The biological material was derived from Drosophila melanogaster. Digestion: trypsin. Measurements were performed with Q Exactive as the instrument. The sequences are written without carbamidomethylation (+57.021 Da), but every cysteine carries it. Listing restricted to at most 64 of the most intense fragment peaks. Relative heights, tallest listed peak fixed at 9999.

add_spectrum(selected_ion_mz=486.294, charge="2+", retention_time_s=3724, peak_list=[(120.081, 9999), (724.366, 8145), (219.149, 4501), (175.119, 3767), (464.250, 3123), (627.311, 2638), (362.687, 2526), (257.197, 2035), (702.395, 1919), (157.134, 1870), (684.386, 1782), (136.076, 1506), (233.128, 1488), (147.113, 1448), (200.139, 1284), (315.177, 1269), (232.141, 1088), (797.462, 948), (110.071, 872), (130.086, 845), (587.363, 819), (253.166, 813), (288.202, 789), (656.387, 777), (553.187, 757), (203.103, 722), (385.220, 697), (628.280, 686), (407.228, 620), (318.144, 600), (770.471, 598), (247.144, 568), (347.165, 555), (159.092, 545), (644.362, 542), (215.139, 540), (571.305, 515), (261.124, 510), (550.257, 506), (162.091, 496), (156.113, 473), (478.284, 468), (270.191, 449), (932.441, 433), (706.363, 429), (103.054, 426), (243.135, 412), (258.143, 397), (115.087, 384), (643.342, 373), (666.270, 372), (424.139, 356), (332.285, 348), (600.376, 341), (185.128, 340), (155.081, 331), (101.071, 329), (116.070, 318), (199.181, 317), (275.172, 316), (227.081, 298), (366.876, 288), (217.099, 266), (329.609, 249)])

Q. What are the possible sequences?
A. IRDWILR (fairly confident)

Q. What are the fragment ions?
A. {"159.092": "imm(W)", "175.119": "y(1)", "253.166": "b(2)-NH3", "270.191": "b(2)", "288.202": "y(2)", "385.220": "b(3)", "571.305": "b(4)", "587.363": "y(4)", "656.387": "a(5)", "684.386": "b(5)", "702.395": "y(5)", "797.462": "b(6)"}